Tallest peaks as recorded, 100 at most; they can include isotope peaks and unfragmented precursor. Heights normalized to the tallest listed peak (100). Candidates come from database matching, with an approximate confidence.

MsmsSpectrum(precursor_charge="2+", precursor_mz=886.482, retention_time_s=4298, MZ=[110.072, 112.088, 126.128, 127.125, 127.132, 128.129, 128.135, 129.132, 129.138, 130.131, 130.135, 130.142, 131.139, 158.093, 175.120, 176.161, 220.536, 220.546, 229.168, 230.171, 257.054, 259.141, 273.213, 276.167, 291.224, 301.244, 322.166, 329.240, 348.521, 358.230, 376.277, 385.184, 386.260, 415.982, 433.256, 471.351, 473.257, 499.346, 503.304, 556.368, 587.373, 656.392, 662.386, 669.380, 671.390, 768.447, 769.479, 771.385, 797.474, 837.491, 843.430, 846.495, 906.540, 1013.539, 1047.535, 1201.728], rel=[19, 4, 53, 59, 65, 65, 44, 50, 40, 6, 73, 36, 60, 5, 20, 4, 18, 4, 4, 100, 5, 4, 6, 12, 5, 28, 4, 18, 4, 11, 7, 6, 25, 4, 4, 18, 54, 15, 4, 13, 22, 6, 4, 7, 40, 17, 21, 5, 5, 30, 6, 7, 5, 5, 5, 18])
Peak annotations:
- 376.28: y1 +K(tmt)
- 587.37: y3 +PN
- 358.23: b1 +(tmt)-Q
- 473.26: b2 +D
- 669.38: b4 +PV
- 768.45: b5 +V
- 656.39: y4-H3PO4
- 769.48: y5-H3PO4
- 906.54: y6-H3PO4
- 503.30: y7-H3PO4(2+)
- 1201.73: y9-H3PO4
- 837.49: p-H3PO4(2+)
- 433.26: internal PVVH
- 110.07: imm. H
- 230.17: intact tag
- 126.13: tag reporter
- 127.13: tag reporter
- 127.13: tag reporter
- 128.13: tag reporter
- 128.14: tag reporter
- 129.13: tag reporter
- 129.14: tag reporter
- 130.13: tag reporter
- 130.14: tag reporter
- 130.14: tag reporter
- 131.14: tag reporter
Proposed peptides:
#1 (tmt)-QDPVVHLS(ph)PNK(tmt) (99%)
Calculated monoisotopic mass: 1770.9435 Da; Share of listed intensity explained: 74%; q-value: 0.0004; Observed mass: 1770.949 Da

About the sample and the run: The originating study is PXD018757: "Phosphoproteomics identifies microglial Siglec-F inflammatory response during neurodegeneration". Source organism: Mus musculus. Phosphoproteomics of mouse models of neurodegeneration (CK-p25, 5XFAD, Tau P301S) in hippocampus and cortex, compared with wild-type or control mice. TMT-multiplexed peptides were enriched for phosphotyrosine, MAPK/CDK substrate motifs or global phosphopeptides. Urea lysis, trypsin digestion, TMT 6/10-plex labelling, pTyr IP plus IMAC, pSer/pThr motif IP, high-pH fractionation, Fe-NTA; nanoLC-MS/MS on Q Exactive Plus/HF-X Orbitrap, HCD. Sample conditions: method: TMT labelled, phosphopeptide enrichment, LC-MS/MS. The proteins had been digested by trypsin. Fragmentation: HCD.